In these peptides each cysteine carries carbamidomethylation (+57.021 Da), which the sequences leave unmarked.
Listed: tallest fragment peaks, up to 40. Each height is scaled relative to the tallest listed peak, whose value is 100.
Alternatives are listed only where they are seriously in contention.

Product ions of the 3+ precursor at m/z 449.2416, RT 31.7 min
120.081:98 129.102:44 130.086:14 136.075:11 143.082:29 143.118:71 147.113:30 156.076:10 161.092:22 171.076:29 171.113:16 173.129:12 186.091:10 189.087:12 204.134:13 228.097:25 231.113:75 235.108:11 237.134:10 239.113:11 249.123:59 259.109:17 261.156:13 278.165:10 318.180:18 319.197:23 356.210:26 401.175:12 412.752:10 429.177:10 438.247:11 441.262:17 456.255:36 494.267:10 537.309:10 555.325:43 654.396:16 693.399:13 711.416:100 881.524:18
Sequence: EFSTGLGVVHTAK (confidence 99%)
Molecular formula: C60H96N16O19
Intensity explained: 76%
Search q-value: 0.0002
Residues whose order the peaks leave open: E1-T4, T11-A12
Peak labels:
- immonium F, 120.081
- y1-H2O, 129.102
- y1-NH3, 130.086
- internal GL-CO, 143.118
- y1, 147.113
- internal ST-CO, 161.092
- internal ST-H2O, 171.076
- internal GL, 171.113
- internal ST, 189.087
- internal FS, 235.108
- internal VH, 237.134
- internal HT, 239.113
- a2, 249.123
- b2-H2O, 259.109
- y5^2, 278.165
- y3, 319.197
- y7^2, 356.210
- y8^2, 412.752
- y4-H2O, 438.247
- y9^2, 441.262
- y4, 456.255
- y5-H2O, 537.309
- y5, 555.325
- y6, 654.396
- y7-H2O, 693.399
- y7, 711.416
- y9, 881.524

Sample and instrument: Recorded for this sample: organism: Metallosphaera javensis; material: whole cells; treatment: none (host monoculture). Proteolysis was carried out with trypsin. Fragmentation was carried out by HCD, with Orbitrap Exploris 480 as the instrument.